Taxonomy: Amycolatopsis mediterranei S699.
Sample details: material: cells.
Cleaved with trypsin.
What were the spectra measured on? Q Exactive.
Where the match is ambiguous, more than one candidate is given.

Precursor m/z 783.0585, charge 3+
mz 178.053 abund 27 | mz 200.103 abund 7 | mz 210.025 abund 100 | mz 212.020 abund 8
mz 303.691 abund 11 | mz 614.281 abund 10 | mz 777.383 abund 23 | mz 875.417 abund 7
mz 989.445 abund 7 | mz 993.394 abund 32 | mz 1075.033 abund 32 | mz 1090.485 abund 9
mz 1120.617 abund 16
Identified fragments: y9 989.445, y10 1090.485, y11^2 614.281, b2 200.103, b11 1120.617, parent-17^3 777.383
Proposed peptide: AQGTDVRPVPVHTDDEVGEVAR (tentative)